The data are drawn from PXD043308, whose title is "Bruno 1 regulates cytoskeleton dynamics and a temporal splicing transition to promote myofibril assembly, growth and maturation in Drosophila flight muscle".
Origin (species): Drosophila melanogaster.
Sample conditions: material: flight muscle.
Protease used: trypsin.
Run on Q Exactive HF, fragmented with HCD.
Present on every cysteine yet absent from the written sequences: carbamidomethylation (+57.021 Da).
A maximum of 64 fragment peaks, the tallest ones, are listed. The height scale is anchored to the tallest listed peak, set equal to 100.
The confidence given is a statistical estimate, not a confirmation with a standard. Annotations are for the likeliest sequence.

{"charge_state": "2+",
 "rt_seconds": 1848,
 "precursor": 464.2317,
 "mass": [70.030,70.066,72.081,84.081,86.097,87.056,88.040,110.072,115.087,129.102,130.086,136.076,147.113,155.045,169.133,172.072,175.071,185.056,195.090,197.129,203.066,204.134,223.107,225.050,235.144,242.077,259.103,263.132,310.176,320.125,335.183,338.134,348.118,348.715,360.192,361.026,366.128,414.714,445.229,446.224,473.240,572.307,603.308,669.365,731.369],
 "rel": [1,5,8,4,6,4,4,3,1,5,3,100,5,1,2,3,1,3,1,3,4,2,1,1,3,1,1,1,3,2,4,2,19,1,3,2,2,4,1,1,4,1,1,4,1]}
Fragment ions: 147.113 is y1 +K; 310.176 is y2 +Y; 473.240 is y3 +Y; 572.307 is y4 +V; 669.365 is y5 +P; 335.183 is y5(2+); 172.072 is b2 +NG; 259.103 is b3 +S; 129.102 is y1-H2O; 130.086 is y1-NH3; 155.045 is b2-NH3; 242.077 is b3-NH3; 87.056 is a1; 169.133 is int. PV-CO; 197.129 is int. PV; 360.192 is int. PVY; 70.066 is immonium P; 72.081 is immonium V; 84.081 is immonium K-NH3; 136.076 is immonium Y
Putative peptide: NGSPVYYK
Certainty: 99%
Alternative assignments: n/a
Modifications: none; Chemical formula: C43H62N10O13; Cleavages seen: 6 of 7; From protein: HL08110p (Zasp66, Q9VSN2); Protein's organism: Drosophila melanogaster; Precursor neutral mass: 926.449 Da; Order taken from the database: N1-G2